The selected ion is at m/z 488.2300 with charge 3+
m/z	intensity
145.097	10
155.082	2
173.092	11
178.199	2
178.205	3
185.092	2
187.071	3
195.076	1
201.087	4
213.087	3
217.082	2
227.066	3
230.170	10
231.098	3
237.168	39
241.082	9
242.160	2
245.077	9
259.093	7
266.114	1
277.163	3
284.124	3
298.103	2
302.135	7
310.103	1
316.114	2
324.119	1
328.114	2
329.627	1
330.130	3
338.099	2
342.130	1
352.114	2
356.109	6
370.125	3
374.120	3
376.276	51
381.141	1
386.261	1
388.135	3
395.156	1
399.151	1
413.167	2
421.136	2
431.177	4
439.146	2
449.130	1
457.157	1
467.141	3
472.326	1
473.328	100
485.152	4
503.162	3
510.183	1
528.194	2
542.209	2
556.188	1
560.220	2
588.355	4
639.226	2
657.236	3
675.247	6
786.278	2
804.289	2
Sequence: TAEEEDEADPK[TMT6plex] - firm
Mods: a TMT 6/10/11-plex tag on K11; Elemental formula: C57[13C]4H96N13[15N]O27; Monoisotopic mass: 1461.6674 Da; Backbone bonds with an ion: 9 of 10; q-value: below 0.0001; Protein: Parathymosin (Ptms, Q9D0J8); Protein's organism: Mus musculus; Observed mass: 1461.668 Da
Fragment assignments: y2 473.328; y1 376.276; y2^2 237.168; b2 173.092; tag ion 230.170; a2 145.097; internal ED 245.077; internal EE-H2O 241.082; internal EE 259.093; b3 302.135; b6 675.247; internal EED-H2O 356.109; y3 588.355; internal AE 201.087; b4 431.177; internal EED 374.120; b6-H2O 657.236; internal EEE-H2O 370.125; internal AD 187.071; internal EEED 503.162; internal EE-CO 231.098; internal AEE 330.130; internal DP 213.087; internal ED-H2O 227.066; internal EEE 388.135; b3-H2O 284.124; b5 560.220; b4-H2O 413.167; internal DEA 316.114; internal ED-CO 217.082; internal DP-CO 185.092; b5-H2O 542.209; b7-H2O 786.278; b7 804.289; b2-H2O 155.082; internal DEA-H2O 298.103

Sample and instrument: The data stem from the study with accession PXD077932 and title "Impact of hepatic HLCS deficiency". The specimen is from Mus musculus. Proteolytic enzyme: trypsin. The instrument in this experiment was Orbitrap Fusion Lumos; ions were fragmented by HCD.